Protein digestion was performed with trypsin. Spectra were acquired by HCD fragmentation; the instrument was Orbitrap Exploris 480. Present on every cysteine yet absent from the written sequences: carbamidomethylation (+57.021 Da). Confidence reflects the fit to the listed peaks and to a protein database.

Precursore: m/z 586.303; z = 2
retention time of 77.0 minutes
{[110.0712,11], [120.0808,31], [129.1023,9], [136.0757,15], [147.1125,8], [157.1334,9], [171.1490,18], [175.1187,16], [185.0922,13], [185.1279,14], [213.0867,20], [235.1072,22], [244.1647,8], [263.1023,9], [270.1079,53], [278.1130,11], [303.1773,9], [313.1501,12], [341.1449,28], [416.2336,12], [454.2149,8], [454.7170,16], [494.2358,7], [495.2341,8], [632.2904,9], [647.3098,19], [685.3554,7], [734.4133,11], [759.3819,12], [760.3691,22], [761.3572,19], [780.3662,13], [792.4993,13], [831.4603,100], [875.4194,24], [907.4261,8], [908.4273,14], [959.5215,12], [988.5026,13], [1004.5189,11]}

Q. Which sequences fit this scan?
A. DPGAPPVDYIK
Estimated confidence: 99%
Lower-ranked matches: none

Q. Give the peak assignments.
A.
129.1023 → y1-H2O+
136.0757 → imm Y
147.1125 → y1+
185.0922 → a2+
213.0867 → b2+
270.1079 → b3+
313.1501 → a4+
341.1449 → b4+
416.2336 → y7++
685.3554 → internal-PPVDYI
734.4133 → y6+
831.4603 → y7+
959.5215 → y9+

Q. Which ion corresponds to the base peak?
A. Assignment for m/z 831.4603: y7+, i.e. the last 7 residues (PPVDYIK), charge 1+.

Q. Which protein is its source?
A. Inositol 2-dehydrogenase (idhA, Q1MD66, Rhizobium johnstonii), residues 152 to 162 (other genes whose proteins hold it: 9).